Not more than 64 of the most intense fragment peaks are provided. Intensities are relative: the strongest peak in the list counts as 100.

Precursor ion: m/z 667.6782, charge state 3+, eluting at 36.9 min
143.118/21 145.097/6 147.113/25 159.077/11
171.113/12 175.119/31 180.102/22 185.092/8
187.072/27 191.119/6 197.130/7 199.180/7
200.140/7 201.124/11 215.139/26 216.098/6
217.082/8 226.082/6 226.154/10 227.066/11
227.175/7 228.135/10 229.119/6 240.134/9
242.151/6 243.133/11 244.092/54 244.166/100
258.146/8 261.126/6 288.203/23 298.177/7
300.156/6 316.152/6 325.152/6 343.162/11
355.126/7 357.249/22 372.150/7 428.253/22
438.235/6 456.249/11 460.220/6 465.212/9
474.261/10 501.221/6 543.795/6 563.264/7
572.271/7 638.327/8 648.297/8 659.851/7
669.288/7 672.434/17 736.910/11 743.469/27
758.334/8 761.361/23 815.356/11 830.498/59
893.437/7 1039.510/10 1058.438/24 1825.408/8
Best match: DQQKDAEGEGLSATTLLPK [very high]
Molecular formula: C84H141N23O33
Monoisotopic mass: 2000.0062 Da
Matched intensity: 60%
Bonds covered: 10 of 18
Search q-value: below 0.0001
Protein: Prenylated Rab acceptor protein 1 (Rabac1, Q9Z0S9)
Taxon: Mus musculus
Peak annotations: 143.118 internal GL-CO, 147.113 y1, 159.077 internal SA, 171.113 internal GL, 187.072 internal DA, 197.130 internal TL-H2O, 199.180 internal LL-CO, 201.124 internal LS, 215.139 internal TL, 216.098 a2, 226.082 b2-H2O, 226.154 y2-H2O, 227.066 b2-NH3, 227.175 internal LL, 240.134 internal GLS-H2O, 244.092 b2, 244.166 y2, 258.146 internal GLS, 300.156 internal EGL, 355.126 b3-NH3, 357.249 y3, 372.150 b3, 669.288 b6-NH3, 672.434 y6, 743.469 y7, 815.356 b7, 830.498 y8, 1058.438 b10

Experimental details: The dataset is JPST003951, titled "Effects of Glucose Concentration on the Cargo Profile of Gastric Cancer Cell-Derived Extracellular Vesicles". Sampled organism(s): Mus musculus. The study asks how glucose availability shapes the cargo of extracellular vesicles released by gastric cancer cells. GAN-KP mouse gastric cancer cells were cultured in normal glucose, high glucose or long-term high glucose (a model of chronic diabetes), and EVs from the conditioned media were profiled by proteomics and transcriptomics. Sample details: strain: GAN-KP gastric cancer cells; material: extracellular vesicles from conditioned medium. Proteins were subjected to digestion with trypsin. Mass spectrometer: Q Exactive.